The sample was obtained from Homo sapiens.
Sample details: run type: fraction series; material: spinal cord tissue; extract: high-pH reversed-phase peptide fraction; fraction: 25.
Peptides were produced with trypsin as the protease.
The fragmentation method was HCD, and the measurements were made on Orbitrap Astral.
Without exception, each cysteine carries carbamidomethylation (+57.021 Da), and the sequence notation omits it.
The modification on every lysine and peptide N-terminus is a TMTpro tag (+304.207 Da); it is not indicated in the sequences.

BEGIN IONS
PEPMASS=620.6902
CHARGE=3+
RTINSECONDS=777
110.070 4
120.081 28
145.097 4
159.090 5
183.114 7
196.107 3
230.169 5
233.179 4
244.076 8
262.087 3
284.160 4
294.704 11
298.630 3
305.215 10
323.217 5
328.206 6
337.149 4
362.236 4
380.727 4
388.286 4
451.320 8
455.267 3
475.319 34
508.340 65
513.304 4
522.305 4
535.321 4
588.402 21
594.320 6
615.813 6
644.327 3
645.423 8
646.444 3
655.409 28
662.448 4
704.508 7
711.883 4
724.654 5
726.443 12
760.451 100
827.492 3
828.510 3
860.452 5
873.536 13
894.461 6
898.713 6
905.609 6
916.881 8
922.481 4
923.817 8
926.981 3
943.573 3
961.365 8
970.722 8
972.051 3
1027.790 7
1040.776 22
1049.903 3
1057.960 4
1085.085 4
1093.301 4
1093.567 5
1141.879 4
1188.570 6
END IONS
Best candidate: GLIGDLCTAFGK
Confidence: firm, 99%
Modified residues: only the fixed ones
Monoisotopic mass: 1859.0472 Da
Error: +0.8 ppm
Explained intensity: 58%
Bond coverage: 11 of 11
Measured neutral mass: 1859.049 Da
Order not shown by the fragments: none
Peak identities:
- 451.320: y1
- 508.340: y2
- 655.409: y3
- 328.206: y3++
- 726.443: y4
- 827.492: y5
- 362.236: b1
- 475.319: b2
- 588.402: b3
- 645.423: b4
- 760.451: b5
- 873.536: b6
- 244.076: int. CT-H2O
- 262.087: int. CT
- 120.081: imm. F
- 305.215: intact tag